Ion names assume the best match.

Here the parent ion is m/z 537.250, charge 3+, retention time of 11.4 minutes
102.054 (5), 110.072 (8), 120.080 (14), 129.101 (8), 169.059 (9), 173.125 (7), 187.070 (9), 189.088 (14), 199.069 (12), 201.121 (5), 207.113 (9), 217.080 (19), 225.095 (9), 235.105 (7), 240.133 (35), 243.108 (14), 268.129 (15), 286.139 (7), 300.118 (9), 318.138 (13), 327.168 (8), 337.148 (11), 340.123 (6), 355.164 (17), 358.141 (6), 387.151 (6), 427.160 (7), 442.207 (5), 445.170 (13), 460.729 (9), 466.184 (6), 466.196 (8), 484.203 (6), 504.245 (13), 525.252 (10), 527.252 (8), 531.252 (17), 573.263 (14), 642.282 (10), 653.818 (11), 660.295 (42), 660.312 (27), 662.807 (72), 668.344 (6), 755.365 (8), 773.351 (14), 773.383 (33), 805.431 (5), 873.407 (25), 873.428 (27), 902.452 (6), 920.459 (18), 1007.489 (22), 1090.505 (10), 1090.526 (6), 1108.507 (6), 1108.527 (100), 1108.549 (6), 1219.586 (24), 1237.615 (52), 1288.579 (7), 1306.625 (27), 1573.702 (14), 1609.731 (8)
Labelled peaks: y2 +HS = 243.108, y3 +D = 358.141, y4 +S = 445.170, y5 +K = 573.263, y6 +S = 660.295, y7 +L = 773.383, y8 +F = 920.459, y8++ = 460.729, y9 +S = 1007.489, y9++ = 504.245, y10 +T = 1108.527, y12++ +SE = 662.807, y12+++ = 442.207, b2 +EG = 187.070, b3 +V = 286.139, y2-H2O = 225.095, y3-H2O = 340.123, y4-H2O = 427.160, y6-H2O = 642.282, y7-H2O = 755.365, y8-H2O = 902.452, y10-H2O = 1090.526, y11-H2O = 1219.586, y12-H2O = 1306.625, b2-H2O = 169.059, b3-H2O = 268.129, b4-H2O = 355.164, b5-H2O = 484.203, a1 = 102.054, prec-H2O+++ = 531.252, prec = 1609.731, internal TS = 189.088, internal SE-H2O = 199.069, internal LS = 201.121, internal SF-CO = 207.113, internal SE = 217.080, internal SF = 235.105, H immonium = 110.072, F immonium = 120.080
Best candidate: EGVSETSFLSKSDHS (secure)
Elemental formula: C67H104N18O28; Theoretical neutral mass: 1608.7267 Da; Intensity explained: 66%; Bonds covered: 11 of 14; Measured neutral mass: 1608.728 Da

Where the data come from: Sample source (organism): Homo sapiens. The analysis was done without digesting the sample with a protease. These spectra were measured on TripleTOF 5600.